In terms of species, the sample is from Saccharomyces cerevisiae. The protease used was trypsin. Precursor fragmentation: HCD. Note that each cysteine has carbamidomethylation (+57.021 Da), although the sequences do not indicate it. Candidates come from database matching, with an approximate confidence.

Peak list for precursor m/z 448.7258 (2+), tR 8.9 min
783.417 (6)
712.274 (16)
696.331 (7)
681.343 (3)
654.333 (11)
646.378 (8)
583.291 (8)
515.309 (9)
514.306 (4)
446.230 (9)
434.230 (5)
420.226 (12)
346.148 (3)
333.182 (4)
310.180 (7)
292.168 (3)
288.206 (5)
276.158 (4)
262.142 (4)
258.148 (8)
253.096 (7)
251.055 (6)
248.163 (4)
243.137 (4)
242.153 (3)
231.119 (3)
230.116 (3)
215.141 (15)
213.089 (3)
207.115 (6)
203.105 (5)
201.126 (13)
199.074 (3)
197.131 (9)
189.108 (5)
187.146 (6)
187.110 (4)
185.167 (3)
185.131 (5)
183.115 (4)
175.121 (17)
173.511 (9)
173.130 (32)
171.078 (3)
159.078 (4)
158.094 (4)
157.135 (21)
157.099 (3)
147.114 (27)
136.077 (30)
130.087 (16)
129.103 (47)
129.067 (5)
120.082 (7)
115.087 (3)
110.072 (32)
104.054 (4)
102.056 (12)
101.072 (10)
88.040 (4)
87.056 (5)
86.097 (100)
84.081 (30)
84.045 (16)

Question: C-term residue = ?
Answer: Lysine, written K.

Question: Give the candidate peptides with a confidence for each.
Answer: SIYSPSDK
Certainty: probable
Close rivals: none found

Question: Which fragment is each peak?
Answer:
* 84.081 = imm K-NH3
* 86.097 = imm L/I
* 88.040 = imm D
* 129.103 = y1-H2O
* 130.087 = y1-NH3
* 136.077 = imm Y
* 147.114 = y1
* 173.130 = a2
* 183.115 = b2-H2O
* 201.126 = b2
* 262.142 = y2
* 446.230 = y4
* 696.331 = y6

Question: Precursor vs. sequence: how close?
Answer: Using the theoretical m/z of 448.7216, one obtains an error of +9.3 ppm.

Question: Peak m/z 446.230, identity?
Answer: The ion y4 accounts for m/z 446.230: the last 4 residues (PSDK), charge 1+.

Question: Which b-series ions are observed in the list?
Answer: b2.